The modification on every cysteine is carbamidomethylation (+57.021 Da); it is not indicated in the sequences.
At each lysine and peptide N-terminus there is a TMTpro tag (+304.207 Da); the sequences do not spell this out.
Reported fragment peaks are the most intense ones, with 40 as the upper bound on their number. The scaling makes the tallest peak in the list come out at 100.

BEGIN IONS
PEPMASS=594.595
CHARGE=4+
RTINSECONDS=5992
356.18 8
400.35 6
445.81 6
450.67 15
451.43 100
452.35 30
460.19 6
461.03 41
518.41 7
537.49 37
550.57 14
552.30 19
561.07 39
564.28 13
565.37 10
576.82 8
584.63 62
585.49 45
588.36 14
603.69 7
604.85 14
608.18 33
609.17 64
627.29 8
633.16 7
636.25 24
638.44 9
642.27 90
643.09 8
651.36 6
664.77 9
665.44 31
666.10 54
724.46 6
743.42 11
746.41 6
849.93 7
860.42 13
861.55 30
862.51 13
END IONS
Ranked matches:
1. APLNVQFNSPLPGDAVK - probable
Elemental formula: C96[13C]14H177N23[15N]4O30; Theoretical neutral mass: 2374.3506 Da; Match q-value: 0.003
Peak identities:
445.81  y6²⁺
451.43  y1
452.35  y1 13C
550.57  y2
638.44  b9²⁺
651.36  y10²⁺
743.42  b11²⁺

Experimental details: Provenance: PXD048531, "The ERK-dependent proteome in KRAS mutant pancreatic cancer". Sample from Homo sapiens. Conditions of this sample: material: cultured cells; health: pancreatic ductal adenocarcinoma (KRAS mutant); extract: total peptides (global proteome); multiplexed conditions: SCH772984 1 uM vs vehicle (DMSO), 1 h and 24 h; fraction: 16. The protease here was trypsin. Acquisition: CID on Orbitrap Fusion Lumos. MS2 resolution: low (0.5 m/z tolerance).